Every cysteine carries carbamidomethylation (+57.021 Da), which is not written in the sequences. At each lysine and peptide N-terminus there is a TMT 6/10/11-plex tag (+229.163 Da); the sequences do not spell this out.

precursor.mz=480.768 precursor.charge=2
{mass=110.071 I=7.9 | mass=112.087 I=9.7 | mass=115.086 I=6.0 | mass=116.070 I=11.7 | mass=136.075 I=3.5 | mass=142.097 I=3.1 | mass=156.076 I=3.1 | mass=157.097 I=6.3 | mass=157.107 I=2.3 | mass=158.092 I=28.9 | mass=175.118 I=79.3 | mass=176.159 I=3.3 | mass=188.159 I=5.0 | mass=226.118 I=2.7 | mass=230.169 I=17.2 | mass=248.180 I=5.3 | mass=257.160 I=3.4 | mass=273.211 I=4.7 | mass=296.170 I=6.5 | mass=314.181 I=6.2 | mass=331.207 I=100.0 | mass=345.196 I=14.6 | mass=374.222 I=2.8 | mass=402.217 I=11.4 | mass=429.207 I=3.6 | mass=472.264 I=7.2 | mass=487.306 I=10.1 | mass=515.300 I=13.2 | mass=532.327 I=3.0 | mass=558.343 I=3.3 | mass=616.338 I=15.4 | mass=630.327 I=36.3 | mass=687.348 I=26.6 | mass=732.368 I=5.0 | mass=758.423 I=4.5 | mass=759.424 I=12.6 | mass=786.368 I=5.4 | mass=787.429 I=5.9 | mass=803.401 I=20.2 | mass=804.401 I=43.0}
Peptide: DGIDGVR
ID confidence: almost certain
Other candidates: none found
Elemental formula: C37[13C]4H70N11[15N]O14 | Monoisotopic mass: 959.5239 Da | Explained intensity: 69% | Observed mass: 959.521 Da | Order not shown by the fragments: none
Fragment matches:
- 331.207: y3
- 175.118: y1
- 630.327: b4
- 158.092: y1-17
- 687.348: b5
- 230.169: tag ion
- 616.338: y6
- 345.196: b1
- 515.300: b3
- 402.217: b2
- 487.306: a3
- 112.087: immonium R-17
- 157.097: internal GV
- 314.181: y3-17
- 429.207: y4-17
- 257.160: y2-17
- 374.222: a2
- 157.107: y1-18

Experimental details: Source species: Nematostella vectensis. Sample details: material: decellularized mesoglea (extracellular matrix). Enzyme used for proteolysis: trypsin. The experiment used Q Exactive as its mass spectrometer.